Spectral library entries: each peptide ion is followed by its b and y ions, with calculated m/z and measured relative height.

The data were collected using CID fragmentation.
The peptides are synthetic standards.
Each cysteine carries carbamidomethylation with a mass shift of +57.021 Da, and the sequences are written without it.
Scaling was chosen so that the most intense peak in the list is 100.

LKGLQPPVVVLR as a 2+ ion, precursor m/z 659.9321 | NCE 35
1144.745 (2.00) = b11
1077.678 (37.99) = y10
1031.661 (1.00) = b10
1020.656 (4.00) = y9
932.593 (1.00) = b9
907.572 (30.00) = y8
779.514 (100.00) = y7
682.461 (4.00) = y6
637.403 (3.00) = b6
603.390 (13.00) = y11²⁺
540.350 (21.00) = b5
486.340 (2.00) = y4
412.292 (4.00) = b4
390.261 (1.00) = y7²⁺
387.271 (1.00) = y3
299.208 (5.00) = b3
242.186 (4.00) = b2

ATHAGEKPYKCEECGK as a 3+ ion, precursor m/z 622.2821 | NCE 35
1170.492 (5.36) = y9
955.463 (3.57) = b9
910.376 (3.57) = y7
859.867 (3.57) = b15²⁺
846.877 (19.64) = y14²⁺
831.356 (1.79) = b14²⁺
792.400 (3.57) = b8
782.281 (17.85) = y6
778.348 (100.00) = y13²⁺
751.341 (1.79) = b13²⁺
742.829 (76.77) = y12²⁺
714.318 (5.36) = y11²⁺
695.347 (5.36) = b7
686.819 (7.14) = b12²⁺
649.797 (14.29) = y10²⁺
622.298 (3.57) = b11²⁺
622.250 (1.79) = y5
585.750 (41.06) = y9²⁺
567.252 (10.71) = b6
542.283 (14.29) = b10²⁺
493.208 (5.36) = y4
391.644 (3.57) = y6²⁺
381.188 (14.29) = b4
364.165 (10.71) = y3
310.151 (12.50) = b3

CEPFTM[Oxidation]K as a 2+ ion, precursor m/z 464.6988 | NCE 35
782.285 (3.00) = b6
639.317 (100.00) = y5
542.264 (2.00) = y4
395.196 (4.00) = y3
320.162 (11.00) = y5²⁺
294.148 (1.00) = y2
290.081 (37.99) = b2
271.636 (5.00) = y4²⁺

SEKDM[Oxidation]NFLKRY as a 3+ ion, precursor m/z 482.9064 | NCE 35
726.430 (4.00) = y5
721.282 (8.00) = b6
680.340 (8.00) = y10²⁺
633.319 (4.00) = b10²⁺
615.819 (100.00) = y9²⁺
607.239 (28.00) = b5
579.361 (36.01) = y4
551.771 (64.01) = y8²⁺
494.258 (28.00) = y7²⁺
466.277 (39.99) = y3
460.204 (24.00) = b4
434.679 (8.00) = b7²⁺
420.740 (20.00) = y6²⁺
363.719 (8.00) = y5²⁺
345.177 (4.00) = b3
338.182 (8.00) = y2
217.082 (20.00) = b2

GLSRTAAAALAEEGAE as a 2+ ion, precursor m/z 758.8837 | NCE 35
1369.707 (2.00) = b15
1298.670 (5.00) = b14
1241.648 (22.00) = b13
1112.606 (41.99) = b12
1103.521 (1.00) = y12
983.563 (39.99) = b11
931.437 (10.00) = y10
912.526 (72.02) = b10
860.400 (14.00) = y9
799.442 (41.99) = b9
789.362 (17.00) = y8
730.373 (3.00) = y15²⁺
728.405 (33.01) = b8
718.325 (32.01) = y7
685.357 (100.00) = b15²⁺
673.831 (10.00) = y14²⁺
657.368 (16.00) = b7
649.839 (32.01) = b14²⁺
630.315 (2.00) = y13²⁺
621.328 (12.00) = b13²⁺
605.241 (50.00) = y6
586.331 (13.00) = b6
556.807 (8.00) = b12²⁺
534.204 (14.00) = y5
515.294 (4.00) = b5
456.767 (4.00) = b10²⁺
414.246 (3.00) = b4
405.162 (16.00) = y4
400.225 (2.00) = b9²⁺
276.119 (4.00) = y3

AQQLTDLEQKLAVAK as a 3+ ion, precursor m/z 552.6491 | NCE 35
728.922 (100.00) = y13²⁺
719.899 (16.00) = b13²⁺
664.893 (13.00) = y12²⁺
608.351 (12.00) = y11²⁺
500.314 (7.00) = y9²⁺
441.246 (2.00) = b4
328.162 (3.00) = b3
200.103 (7.00) = b2

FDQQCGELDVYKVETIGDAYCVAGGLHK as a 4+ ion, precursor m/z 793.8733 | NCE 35
1355.557 (2.00) = b11
1327.633 (3.00) = y24²⁺
1247.584 (5.00) = y12
1192.494 (4.00) = b10
1190.562 (2.00) = y11
1166.526 (2.00) = b20²⁺
1098.044 (4.00) = y20²⁺
1093.426 (7.00) = b9
1084.994 (8.00) = b19²⁺
1075.535 (5.00) = y10
1049.475 (8.00) = b18²⁺
1040.530 (5.00) = y19²⁺
1009.139 (20.00) = y27³⁺
1004.498 (8.00) = y9
991.962 (6.00) = b17²⁺
990.996 (7.00) = y18²⁺
978.399 (4.00) = b8
970.797 (18.01) = y26³⁺
963.451 (3.00) = b16²⁺
928.111 (50.00) = y25³⁺
909.464 (4.00) = y17²⁺
906.909 (2.00) = b15²⁺
885.424 (100.00) = y24³⁺
865.315 (3.00) = b7
856.385 (5.00) = b14²⁺
845.417 (13.00) = y16²⁺
841.435 (16.00) = y8
832.081 (85.01) = y23³⁺
813.074 (5.00) = y22³⁺
770.060 (29.00) = y21³⁺
742.330 (2.00) = b12²⁺
736.272 (2.00) = b6
732.365 (18.01) = y20³⁺
731.361 (14.00) = y14²⁺
694.023 (21.00) = y19³⁺
681.404 (18.01) = y7
680.838 (11.00) = y13²⁺
679.250 (8.00) = b5
661.000 (9.00) = y18³⁺
624.296 (16.00) = y12²⁺
606.645 (2.00) = y17³⁺
595.785 (3.00) = y11²⁺
582.336 (17.00) = y6
563.947 (3.00) = y16³⁺
538.271 (7.00) = y10²⁺
519.220 (8.00) = b4
511.299 (10.00) = y5
502.753 (3.00) = y9²⁺
487.910 (2.00) = y14³⁺
454.277 (4.00) = y4
421.221 (2.00) = y8²⁺
397.256 (3.00) = y3
391.161 (6.00) = b3
341.206 (2.00) = y7²⁺
291.672 (1.00) = y6²⁺
284.172 (2.00) = y2
263.103 (4.00) = b2

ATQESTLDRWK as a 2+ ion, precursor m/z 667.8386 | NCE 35
1188.564 (31.47) = b10
1162.585 (11.11) = y9
1034.526 (42.60) = y8
1002.485 (35.18) = b9
905.484 (75.93) = y7
846.384 (24.07) = b8
818.452 (37.04) = y6
731.357 (5.55) = b7
717.404 (25.93) = y5
632.320 (38.89) = y10²⁺
618.273 (5.55) = b6
604.320 (35.18) = y4
594.786 (5.55) = b10²⁺
581.796 (53.71) = y9²⁺
517.767 (7.41) = y8²⁺
517.225 (7.41) = b5
501.746 (3.70) = b9²⁺
489.293 (100.00) = y3
453.246 (3.70) = y7²⁺
430.193 (14.82) = b4
409.730 (3.70) = y6²⁺
359.206 (3.70) = y5²⁺
333.192 (12.96) = y2
301.151 (3.70) = b3

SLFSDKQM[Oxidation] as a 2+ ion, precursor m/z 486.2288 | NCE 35
806.404 (9.00) = b7
771.334 (100.00) = y6
678.346 (2.00) = b6
624.266 (48.00) = y5
550.251 (2.00) = b5
537.234 (14.00) = y4
442.713 (4.00) = y7²⁺
435.224 (8.00) = b4
422.207 (8.00) = y3
386.171 (72.02) = y6²⁺
348.192 (18.99) = b3
294.112 (1.00) = y2
269.121 (1.00) = y4²⁺
201.123 (34.01) = b2
166.053 (4.00) = y1

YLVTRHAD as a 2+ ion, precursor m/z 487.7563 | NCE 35
811.442 (3.00) = y7
770.431 (14.00) = b6
698.358 (100.00) = y6
633.372 (8.00) = b5
599.290 (45.00) = y5
498.242 (7.00) = y4
477.271 (2.00) = b4
421.238 (68.02) = b7²⁺
406.225 (16.00) = y7²⁺
385.719 (24.00) = b6²⁺
376.223 (4.00) = b3
349.683 (39.99) = y6²⁺
342.141 (7.00) = y3
317.190 (3.00) = b5²⁺
277.155 (42.99) = b2
249.625 (8.00) = y4²⁺
205.082 (8.00) = y2

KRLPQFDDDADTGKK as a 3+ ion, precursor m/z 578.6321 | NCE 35
1459.681 (1.00) = b13
1301.612 (4.00) = b11
1115.548 (3.00) = b9
1111.490 (13.00) = y10
1000.521 (5.00) = b8
964.422 (25.00) = y9
885.494 (11.00) = b7
849.395 (36.01) = y8
803.397 (31.01) = y14²⁺
794.392 (100.00) = b14²⁺
770.467 (7.00) = b6
734.368 (29.00) = y7
730.344 (20.00) = b13²⁺
725.346 (11.00) = y13²⁺
701.833 (12.00) = b12²⁺
668.804 (10.00) = y12²⁺
651.310 (75.00) = b11²⁺
623.399 (18.01) = b5
620.278 (11.00) = y11²⁺
619.341 (32.01) = y6
593.796 (4.00) = b10²⁺
558.278 (29.00) = b9²⁺
556.249 (18.99) = y10²⁺
548.304 (17.00) = y5
500.764 (41.99) = b8²⁺
495.340 (6.00) = b4
482.715 (11.00) = y9²⁺
443.251 (36.01) = b7²⁺
433.277 (70.02) = y4
425.201 (15.00) = y8²⁺
398.287 (7.00) = b3
385.737 (11.00) = b6²⁺
367.688 (6.00) = y7²⁺
332.229 (4.00) = y3
312.203 (3.00) = b5²⁺
310.174 (5.00) = y6²⁺
285.203 (5.00) = b2
275.208 (3.00) = y2
248.174 (2.00) = b4²⁺
217.142 (2.00) = y4²⁺

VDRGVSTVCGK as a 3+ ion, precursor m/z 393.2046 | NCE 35
814.442 (1.20) = b8
715.373 (14.45) = b7
651.313 (45.78) = y6
614.326 (21.69) = b6
564.281 (55.42) = y5
539.769 (68.65) = y10²⁺
527.294 (100.00) = b5
516.251 (3.61) = b10²⁺
487.740 (1.20) = b9²⁺
482.256 (9.64) = y9²⁺
463.233 (92.77) = y4
428.225 (26.51) = b4
407.725 (6.02) = b8²⁺
375.694 (32.52) = y7²⁺
371.204 (8.44) = b3
364.165 (68.65) = y3
358.190 (18.07) = b7²⁺
326.160 (87.94) = y6²⁺
307.666 (53.03) = b6²⁺
282.644 (37.35) = y5²⁺
264.150 (34.94) = b5²⁺
232.120 (12.05) = y4²⁺
215.103 (3.61) = b2
204.134 (4.82) = y2
182.586 (2.41) = y3²⁺